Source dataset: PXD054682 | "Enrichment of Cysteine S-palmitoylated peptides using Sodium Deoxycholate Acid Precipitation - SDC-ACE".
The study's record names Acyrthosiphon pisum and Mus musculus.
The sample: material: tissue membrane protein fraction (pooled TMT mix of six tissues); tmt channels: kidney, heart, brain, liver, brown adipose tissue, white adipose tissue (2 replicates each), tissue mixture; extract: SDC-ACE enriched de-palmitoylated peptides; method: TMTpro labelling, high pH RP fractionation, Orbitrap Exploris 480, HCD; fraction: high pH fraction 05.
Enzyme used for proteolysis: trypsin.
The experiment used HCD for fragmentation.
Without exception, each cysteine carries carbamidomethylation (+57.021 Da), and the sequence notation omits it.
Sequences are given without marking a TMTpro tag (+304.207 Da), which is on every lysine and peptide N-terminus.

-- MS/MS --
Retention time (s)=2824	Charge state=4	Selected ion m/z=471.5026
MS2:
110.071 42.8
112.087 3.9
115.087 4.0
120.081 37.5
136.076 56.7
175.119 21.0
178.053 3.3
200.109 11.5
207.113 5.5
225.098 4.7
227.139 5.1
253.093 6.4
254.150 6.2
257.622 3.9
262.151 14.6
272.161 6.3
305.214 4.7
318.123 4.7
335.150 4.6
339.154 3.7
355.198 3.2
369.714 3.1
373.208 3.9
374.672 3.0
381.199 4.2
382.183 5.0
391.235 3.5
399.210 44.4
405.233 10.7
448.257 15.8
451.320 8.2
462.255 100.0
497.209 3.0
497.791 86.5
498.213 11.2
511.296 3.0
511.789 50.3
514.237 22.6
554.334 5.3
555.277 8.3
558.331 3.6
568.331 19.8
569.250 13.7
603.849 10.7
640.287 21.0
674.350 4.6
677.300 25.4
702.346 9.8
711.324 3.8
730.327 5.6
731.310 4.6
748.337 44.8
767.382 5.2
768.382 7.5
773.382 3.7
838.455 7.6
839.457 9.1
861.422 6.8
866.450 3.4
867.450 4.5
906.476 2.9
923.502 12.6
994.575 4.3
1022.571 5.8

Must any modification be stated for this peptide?
Negative.

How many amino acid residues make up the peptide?
Its length is 13 residues.

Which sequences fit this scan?
NRYANVIAYDHSR
Match confidence: confident

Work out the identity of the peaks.
- 175.119: y_1+
- 262.151: y_2+
- 399.210: y_3+
- 200.109: y_3++
- 514.237: y_4+
- 257.622: y_4++
- 677.300: y_5+
- 339.154: y_5++
- 748.337: y_6+
- 374.672: y_6++
- 861.422: y_7+
- 369.714: b_3++
- 405.233: b_4++
- 923.502: b_5+
- 462.255: b_5++
- 1022.571: b_6+
- 511.789: b_6++
- 568.331: b_7++
- 603.849: b_8++
- 381.199: y_3-H2O+
- 382.183: y_3-NH3+
- 497.209: y_4-NH3+
- 730.327: y_6-H2O+
- 731.310: y_6-NH3+
- 558.331: b_2-NH3+
- 906.476: b_5-NH3+
- 994.575: a_6+
- 225.098: int HS
- 253.093: int DH
- 110.071: immonium H
- 112.087: immonium R-NH3
- 136.076: immonium Y
- 305.214: whole tag